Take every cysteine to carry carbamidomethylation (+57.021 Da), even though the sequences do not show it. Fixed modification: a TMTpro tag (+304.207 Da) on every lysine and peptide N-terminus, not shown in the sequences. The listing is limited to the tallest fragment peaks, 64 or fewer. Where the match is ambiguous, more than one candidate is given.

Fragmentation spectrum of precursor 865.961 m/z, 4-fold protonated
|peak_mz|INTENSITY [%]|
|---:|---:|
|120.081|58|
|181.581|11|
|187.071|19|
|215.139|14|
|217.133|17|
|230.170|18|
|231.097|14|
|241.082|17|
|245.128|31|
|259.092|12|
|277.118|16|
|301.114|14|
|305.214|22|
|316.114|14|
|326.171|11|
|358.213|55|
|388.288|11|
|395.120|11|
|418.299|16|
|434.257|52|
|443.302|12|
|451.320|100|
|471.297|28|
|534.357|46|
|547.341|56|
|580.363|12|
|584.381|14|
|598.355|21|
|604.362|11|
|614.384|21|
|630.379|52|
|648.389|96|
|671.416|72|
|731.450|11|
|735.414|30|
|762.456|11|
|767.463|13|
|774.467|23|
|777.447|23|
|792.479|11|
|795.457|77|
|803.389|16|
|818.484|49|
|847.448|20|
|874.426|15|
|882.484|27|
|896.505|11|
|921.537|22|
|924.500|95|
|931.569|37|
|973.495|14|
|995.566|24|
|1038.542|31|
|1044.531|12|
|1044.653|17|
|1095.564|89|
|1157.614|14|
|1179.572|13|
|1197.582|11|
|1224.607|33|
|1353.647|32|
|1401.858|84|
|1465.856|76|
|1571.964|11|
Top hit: EITFENGEELTEEGLPFLILFHM(ox)K, 0.99
Modifications: oxidation on M23
Theoretical neutral mass: 3459.8133 Da
Bond coverage: 16 of 23
Taxon: Mus musculus
Observed mass: 3459.815 Da
Residues whose order the peaks leave open: L10-E13, G14-L15, P16-I19
Ions assigned:
- immonium F, 120.081
- internal-GE, 187.071
- internal-IT, 215.139
- internal-PF-CO, 217.133
- internal-TE, 231.097
- internal-EE-H2O, 241.082
- internal-PF, 245.128
- internal-EE, 259.092
- internal-FE, 277.118
- internal-ENG, 301.114
- cleaved tag, 305.214
- internal-GEE, 316.114
- internal-LPF, 358.213
- b1, 434.257
- y1, 451.320
- internal-LPFL, 471.297
- y2-CH4SO, 534.357
- b2, 547.341
- internal-PFLIL, 584.381
- y2, 598.355
- b3-H2O, 630.379
- b3, 648.389
- y3-CH4SO, 671.416
- internal-PFLILF, 731.450
- y3, 735.414
- a4, 767.463
- b4-H2O, 777.447
- b4, 795.457
- y11²⁺, 818.484
- y4, 882.484
- a5, 896.505
- b5, 924.500
- y5-CH4SO, 931.569
- y5, 995.566
- b6, 1038.542
- y6-CH4SO, 1044.653
- b7, 1095.564
- b8, 1224.607
- b9, 1353.647
- y9-CH4SO, 1401.858
- y9, 1465.856
- y11-CH4SO, 1571.964

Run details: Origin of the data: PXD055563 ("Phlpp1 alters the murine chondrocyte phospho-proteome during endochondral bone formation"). Biological source: Mus musculus. Recorded for this sample: material: chondrocytes; extract: total protein (unenriched); fraction: 07. The proteins had been digested by trypsin. Run on Orbitrap Fusion Lumos.